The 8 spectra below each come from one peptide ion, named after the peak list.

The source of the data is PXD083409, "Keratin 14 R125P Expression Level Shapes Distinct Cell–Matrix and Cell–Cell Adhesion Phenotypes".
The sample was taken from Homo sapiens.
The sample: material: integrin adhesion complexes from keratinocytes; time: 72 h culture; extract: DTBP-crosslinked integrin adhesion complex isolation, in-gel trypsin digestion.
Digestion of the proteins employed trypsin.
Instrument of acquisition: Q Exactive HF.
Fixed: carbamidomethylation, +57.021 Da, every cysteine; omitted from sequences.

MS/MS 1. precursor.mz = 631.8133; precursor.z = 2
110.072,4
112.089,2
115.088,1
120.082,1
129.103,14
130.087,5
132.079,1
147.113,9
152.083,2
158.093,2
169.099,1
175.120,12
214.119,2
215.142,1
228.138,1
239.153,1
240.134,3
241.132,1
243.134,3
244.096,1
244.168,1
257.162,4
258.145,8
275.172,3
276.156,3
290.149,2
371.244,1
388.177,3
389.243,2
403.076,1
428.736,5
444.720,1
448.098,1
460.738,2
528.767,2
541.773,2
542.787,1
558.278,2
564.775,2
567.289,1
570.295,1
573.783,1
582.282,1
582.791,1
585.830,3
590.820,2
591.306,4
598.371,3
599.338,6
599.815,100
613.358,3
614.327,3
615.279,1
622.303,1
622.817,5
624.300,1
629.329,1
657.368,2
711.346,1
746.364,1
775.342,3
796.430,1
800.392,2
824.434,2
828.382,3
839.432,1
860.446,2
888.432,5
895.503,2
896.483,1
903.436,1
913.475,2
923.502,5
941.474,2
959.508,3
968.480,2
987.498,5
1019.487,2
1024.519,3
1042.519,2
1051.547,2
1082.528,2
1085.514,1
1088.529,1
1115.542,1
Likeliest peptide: VNEAREELM(ox)R (prob. 0.90)
Annotation: {"Imm-R-17": 112.089, "y1-17": 158.093, "y1": 175.120, "b2": 214.119, "y3-64": 371.244, "y7-64^2": 428.736, "y7^2": 460.738, "b5": 570.295, "y9^2": 582.282, "parent-64^2": 599.815, "parent-18^2": 622.817, "y5-64": 629.329, "a7": 800.392, "b7": 828.382, "y7-17": 903.436, "a8": 913.475, "b8": 941.474}

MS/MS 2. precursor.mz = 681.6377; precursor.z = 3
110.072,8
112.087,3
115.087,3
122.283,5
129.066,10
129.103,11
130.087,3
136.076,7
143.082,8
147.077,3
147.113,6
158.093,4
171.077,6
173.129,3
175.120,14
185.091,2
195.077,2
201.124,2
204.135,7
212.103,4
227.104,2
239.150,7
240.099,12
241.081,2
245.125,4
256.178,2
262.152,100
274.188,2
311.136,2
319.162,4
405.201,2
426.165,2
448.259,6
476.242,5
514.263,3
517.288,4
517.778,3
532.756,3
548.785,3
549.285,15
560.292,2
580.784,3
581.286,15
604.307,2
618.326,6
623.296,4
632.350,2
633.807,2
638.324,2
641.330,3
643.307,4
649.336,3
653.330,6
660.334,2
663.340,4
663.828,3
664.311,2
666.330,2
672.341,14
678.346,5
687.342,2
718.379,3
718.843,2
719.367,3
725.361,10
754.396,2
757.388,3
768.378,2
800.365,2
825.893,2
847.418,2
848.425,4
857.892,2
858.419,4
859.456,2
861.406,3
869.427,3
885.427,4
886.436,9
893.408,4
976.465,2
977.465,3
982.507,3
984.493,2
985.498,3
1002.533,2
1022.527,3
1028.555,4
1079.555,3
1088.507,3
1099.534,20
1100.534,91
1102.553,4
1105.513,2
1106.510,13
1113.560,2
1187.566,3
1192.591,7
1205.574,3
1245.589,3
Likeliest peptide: EQADYCVSHM(ox)KPYVDGK (prob. 0.90)
Annotation: {"Imm-H": 110.072, "y1-18": 129.103, "y1-17": 130.087, "Imm-Y": 136.076, "y1": 147.113, "y2": 204.135, "b2-18": 240.099, "b2-17": 241.081, "b3-18": 311.136, "y3": 319.162, "b4-18": 426.165, "y10-17^2": 580.784, "y5": 581.286, "y6-18": 660.334, "y6": 678.346, "y12^2": 718.843, "y13^2": 800.365, "y14^2": 857.892, "y15-64^2": 861.406, "y15^2": 893.408}

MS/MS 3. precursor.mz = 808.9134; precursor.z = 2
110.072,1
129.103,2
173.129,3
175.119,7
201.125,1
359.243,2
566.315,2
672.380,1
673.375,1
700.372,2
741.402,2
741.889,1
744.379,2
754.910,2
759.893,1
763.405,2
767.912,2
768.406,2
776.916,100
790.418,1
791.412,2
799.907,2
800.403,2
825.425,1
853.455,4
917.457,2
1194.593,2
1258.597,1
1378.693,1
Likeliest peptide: SIGTANRPM(ox)GAGEALR (prob. 0.90)
Annotation: {"a2": 173.129, "y1": 175.119, "b2": 201.125, "y3": 359.243, "a7": 672.380, "y7": 673.375, "b7": 700.372, "parent-64^2": 776.916, "parent-18^2": 799.907, "parent-17^2": 800.403, "y9-64": 853.455, "y9": 917.457, "b13-64": 1194.593, "b13": 1258.597}

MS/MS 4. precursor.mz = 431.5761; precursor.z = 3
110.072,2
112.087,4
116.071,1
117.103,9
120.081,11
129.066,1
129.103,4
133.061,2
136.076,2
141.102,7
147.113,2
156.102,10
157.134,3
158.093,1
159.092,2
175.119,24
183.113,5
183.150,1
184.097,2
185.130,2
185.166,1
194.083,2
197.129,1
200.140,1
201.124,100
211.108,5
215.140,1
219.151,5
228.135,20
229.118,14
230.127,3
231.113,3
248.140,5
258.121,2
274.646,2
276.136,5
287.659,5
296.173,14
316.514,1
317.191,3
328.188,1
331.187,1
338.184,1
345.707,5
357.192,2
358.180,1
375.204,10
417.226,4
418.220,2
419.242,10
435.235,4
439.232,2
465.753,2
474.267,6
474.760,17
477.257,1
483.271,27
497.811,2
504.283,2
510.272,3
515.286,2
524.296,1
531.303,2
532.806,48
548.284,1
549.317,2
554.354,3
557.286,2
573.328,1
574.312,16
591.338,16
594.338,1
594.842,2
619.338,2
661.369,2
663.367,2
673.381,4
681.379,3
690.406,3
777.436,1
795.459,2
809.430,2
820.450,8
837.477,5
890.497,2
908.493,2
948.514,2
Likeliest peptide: DIVQFVPYRR (prob. 0.99)
Annotation: {"Imm-R-17": 112.087, "Imm-F": 120.081, "Imm-Y": 136.076, "y1-17": 158.093, "y1": 175.119, "internal VP": 197.129, "internal VQ-28": 200.140, "a2": 201.124, "b2-18": 211.108, "internal VQ": 228.135, "b2": 229.118, "internal QF-28": 248.140, "internal QF": 276.136, "y4-17^2": 287.659, "y4^2": 296.173, "b3": 328.188, "y5^2": 345.707, "internal VQF": 375.204, "internal PYR": 417.226, "y6^2": 419.242, "y7-17^2": 474.760, "y3-17": 477.257, "y7^2": 483.271, "y8-17^2": 524.296, "y8^2": 532.806, "y4-18": 573.328, "y4-17": 574.312, "y4": 591.338, "y5-17": 673.381, "y5": 690.406, "y6-17": 820.450, "y6": 837.477, "y7-17": 948.514}

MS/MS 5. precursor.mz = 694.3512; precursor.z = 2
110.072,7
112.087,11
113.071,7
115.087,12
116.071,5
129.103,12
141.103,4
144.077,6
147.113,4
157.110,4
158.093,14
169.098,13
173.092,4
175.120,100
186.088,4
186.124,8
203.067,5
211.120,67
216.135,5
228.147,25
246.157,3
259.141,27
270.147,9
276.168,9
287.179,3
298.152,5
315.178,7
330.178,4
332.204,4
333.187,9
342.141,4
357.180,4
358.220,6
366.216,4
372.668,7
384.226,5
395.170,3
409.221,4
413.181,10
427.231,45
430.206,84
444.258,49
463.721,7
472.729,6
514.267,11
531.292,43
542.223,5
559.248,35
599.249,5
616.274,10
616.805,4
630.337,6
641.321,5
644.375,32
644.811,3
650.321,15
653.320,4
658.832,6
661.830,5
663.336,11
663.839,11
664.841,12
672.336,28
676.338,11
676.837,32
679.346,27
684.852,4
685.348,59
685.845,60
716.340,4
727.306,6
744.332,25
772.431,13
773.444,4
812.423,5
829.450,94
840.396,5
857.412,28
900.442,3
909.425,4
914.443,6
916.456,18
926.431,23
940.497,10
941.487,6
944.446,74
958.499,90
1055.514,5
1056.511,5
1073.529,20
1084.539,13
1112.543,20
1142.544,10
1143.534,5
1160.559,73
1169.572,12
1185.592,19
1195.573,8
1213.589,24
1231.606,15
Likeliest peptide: ARSDEGQLSPATR (prob. 0.99)
Annotation: {"Imm-R-17": 112.087, "internal PA-28": 141.103, "y1-18": 157.110, "y1-17": 158.093, "internal PA": 169.098, "internal AT": 173.092, "y1": 175.120, "internal GQ": 186.088, "internal SD": 203.067, "b2-17": 211.120, "b2": 228.147, "y2-17": 259.141, "internal PAT": 270.147, "y2": 276.168, "b3-17": 298.152, "b3": 315.178, "y3-17": 330.178, "internal SPAT": 357.180, "b7^2": 372.668, "b4-17": 413.181, "y4-17": 427.231, "b4": 430.206, "y4": 444.258, "b9-18^2": 463.721, "b9^2": 472.729, "y5-17": 514.267, "y5": 531.292, "b5-17": 542.223, "b5": 559.248, "b6-17": 599.249, "b6": 616.274, "y6": 644.375, "y12-17^2": 650.321, "y12^2": 658.832, "parent-18^2": 685.348, "parent-17^2": 685.845, "a7": 716.340, "b7-17": 727.306, "b7": 744.332, "y7": 772.431, "y8-17": 812.423, "y8": 829.450, "b8-17": 840.396, "b8": 857.412, "a9": 916.456, "b9-18": 926.431, "y9-18": 940.497, "b9": 944.446, "y9": 958.499, "y10-18": 1055.514, "y10-17": 1056.511, "y10": 1073.529, "a11": 1084.539, "b11": 1112.543, "y11-18": 1142.544, "y11-17": 1143.534, "y11": 1160.559, "a12": 1185.592, "b12-18": 1195.573, "b12": 1213.589}

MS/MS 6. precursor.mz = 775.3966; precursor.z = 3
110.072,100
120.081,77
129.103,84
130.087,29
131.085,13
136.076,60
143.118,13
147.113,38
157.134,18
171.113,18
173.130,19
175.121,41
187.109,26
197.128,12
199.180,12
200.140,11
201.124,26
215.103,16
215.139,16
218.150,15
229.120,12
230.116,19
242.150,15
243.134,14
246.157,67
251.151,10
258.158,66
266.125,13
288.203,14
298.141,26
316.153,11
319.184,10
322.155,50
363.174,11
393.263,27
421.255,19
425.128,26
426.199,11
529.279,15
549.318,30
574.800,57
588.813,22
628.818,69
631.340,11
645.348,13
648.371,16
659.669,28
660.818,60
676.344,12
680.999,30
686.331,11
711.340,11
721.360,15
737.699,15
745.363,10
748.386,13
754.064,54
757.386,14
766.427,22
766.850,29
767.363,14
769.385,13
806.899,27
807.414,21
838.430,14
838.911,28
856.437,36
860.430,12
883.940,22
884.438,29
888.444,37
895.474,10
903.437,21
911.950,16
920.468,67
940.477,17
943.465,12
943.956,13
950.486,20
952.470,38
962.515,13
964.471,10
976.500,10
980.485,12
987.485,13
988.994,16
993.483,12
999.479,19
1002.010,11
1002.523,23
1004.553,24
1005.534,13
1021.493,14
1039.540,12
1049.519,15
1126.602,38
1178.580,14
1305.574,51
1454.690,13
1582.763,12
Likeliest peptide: LGLHQVLQDLREIENEDM(ox)R (prob. 0.90)
Annotation: {"Imm-H": 110.072, "a2": 143.118, "b2": 171.113, "y1": 175.121, "y2-64": 258.158, "y2": 322.155, "a4": 393.263, "b4": 421.255, "b5": 549.318, "y10-64^2": 628.818, "b6": 648.371, "y10^2": 660.818, "y16^3": 680.999, "y18^3": 737.699, "parent-64^3": 754.064, "parent-18^3": 769.385, "y13-64^2": 806.899, "y13^2": 838.911, "y14-64^2": 856.437, "y14^2": 888.444, "y15-64^2": 920.468, "y15-18^2": 943.465, "y15-17^2": 943.956, "y15^2": 952.470, "b17-17^2": 993.483, "b17^2": 1002.010, "b9": 1004.553}

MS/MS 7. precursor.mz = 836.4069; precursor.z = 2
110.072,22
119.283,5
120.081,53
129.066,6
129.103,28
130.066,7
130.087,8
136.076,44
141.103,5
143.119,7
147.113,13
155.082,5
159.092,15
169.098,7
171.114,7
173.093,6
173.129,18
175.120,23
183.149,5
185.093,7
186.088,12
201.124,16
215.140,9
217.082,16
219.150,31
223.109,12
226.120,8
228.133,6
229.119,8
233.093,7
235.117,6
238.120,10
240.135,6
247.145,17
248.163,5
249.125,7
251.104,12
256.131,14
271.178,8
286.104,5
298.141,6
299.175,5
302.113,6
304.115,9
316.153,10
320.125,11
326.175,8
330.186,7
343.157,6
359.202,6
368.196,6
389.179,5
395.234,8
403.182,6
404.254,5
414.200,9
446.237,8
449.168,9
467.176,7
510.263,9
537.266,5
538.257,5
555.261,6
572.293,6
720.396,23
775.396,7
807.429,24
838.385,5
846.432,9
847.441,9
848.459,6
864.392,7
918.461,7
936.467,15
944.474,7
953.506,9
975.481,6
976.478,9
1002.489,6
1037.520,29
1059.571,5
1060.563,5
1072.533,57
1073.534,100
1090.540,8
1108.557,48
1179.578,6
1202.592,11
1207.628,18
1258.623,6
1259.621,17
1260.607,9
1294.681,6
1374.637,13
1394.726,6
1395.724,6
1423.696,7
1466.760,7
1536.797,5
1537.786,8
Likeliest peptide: AGGLDWPEATEVSPSR (prob. 0.90)
Annotation: {"b2": 129.066, "Imm-W": 159.092, "y1": 175.120, "b3": 186.088, "a4": 271.178, "b4": 299.175, "y3": 359.202, "b5": 414.200, "y4": 446.237, "y7": 775.396, "y8": 846.432, "y8 iso1": 847.441, "y9": 975.481, "y10": 1072.533, "y11": 1258.623}

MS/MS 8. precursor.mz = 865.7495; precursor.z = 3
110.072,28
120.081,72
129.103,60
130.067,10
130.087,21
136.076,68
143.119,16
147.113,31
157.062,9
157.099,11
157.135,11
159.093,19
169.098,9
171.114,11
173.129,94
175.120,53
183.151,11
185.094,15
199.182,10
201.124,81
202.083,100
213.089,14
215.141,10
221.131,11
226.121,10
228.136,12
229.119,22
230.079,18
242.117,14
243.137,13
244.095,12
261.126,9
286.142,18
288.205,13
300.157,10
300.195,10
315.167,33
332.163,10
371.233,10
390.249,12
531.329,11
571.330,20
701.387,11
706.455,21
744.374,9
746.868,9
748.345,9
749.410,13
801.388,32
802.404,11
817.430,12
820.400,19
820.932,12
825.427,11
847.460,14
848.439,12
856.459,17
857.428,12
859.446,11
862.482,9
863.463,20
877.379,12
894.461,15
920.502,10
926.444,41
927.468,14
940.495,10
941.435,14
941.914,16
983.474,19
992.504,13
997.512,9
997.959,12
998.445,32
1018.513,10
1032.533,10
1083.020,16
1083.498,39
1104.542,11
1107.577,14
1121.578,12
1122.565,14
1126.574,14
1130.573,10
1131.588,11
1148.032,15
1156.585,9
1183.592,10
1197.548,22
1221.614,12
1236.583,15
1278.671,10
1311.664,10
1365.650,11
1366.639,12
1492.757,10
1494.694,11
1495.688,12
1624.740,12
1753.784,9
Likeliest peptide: SNILSDNPDFSDEADIIKEGM(ox)IR (prob. 0.90)
Annotation: {"Imm-F": 120.081, "y1": 175.120, "b2": 202.083, "y2": 288.205, "internal ADI": 300.157, "b3": 315.167, "internal IKE": 371.233, "y13^2": 746.868, "y6": 749.410, "y14^2": 820.400, "y7": 862.482, "y16^2": 926.444, "y17^2": 983.474, "y13": 1492.757}